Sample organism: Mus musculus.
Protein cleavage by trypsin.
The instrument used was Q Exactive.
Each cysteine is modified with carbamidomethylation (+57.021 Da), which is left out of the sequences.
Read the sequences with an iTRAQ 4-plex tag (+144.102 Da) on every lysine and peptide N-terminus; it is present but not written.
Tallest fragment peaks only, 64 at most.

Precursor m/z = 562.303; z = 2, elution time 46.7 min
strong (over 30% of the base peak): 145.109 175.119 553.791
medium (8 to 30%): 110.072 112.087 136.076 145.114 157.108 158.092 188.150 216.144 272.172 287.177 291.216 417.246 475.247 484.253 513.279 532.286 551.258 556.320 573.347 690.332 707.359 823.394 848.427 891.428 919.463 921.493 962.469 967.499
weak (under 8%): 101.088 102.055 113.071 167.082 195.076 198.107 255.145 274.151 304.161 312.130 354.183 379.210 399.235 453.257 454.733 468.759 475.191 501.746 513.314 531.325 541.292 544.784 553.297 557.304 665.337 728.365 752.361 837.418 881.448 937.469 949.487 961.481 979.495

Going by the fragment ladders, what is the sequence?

The precursor's neutral mass is 1122.591 Da, given m/z 562.303 and charge 2+.

y ladder, starting at 19.018 for water plus a proton, read from the C-terminus:
y1 175.119: +156.101 = R
y2 304.161: +129.042 = E
y3 417.246: +113.085 = L/I
y4 573.347: +156.101 = R
Going from the last y ion to the whole peptide (MH+): 550.25 = unidentified residues

b ladder from the N-terminus, baseline proton = 1.007:
b1 216.144: +215.137 = A with the terminal +144.10
b2 379.210: +163.066 = Y
b4 551.258: +172.048 = a gap that may be D + G (this step gives no order)
b5 707.359: +156.101 = R
b7 949.487: +242.128 = a gap that may be E + L/I (this step gives no order)
Between the last b ion and the whole peptide (MH+ - H2O): 156.10 = R

These singly charged ions give only part of the sequence: AY(172.048 Da)RLER. Any L could be I.

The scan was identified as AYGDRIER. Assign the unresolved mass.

Gap 172.048 -> GD (172.048)
Whole peptide: calculated 1122.590 Da, measured 1122.591.

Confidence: 99%
Labelled peaks: 102.055: immonium E, 112.087: immonium R-NH3, 136.076: immonium Y, 145.109: tag ion, 157.108: y1-H2O, 158.092: y1-NH3, 175.119: y1, 188.150: a1, 216.144: b1, 287.177: y4++, 304.161: y2, 354.183: b5++, 379.210: b2, 399.235: y3-H2O, 417.246: y3, 454.733: y7++, 475.247: b7++, 551.258: b4, 553.297: parent-H2O++, 553.791: parent-NH3++, 556.320: y4-NH3, 573.347: y4, 690.332: b5-NH3, 707.359: b5, 728.365: y6-NH3, 891.428: y7-NH3, 921.493: a7, 949.487: b7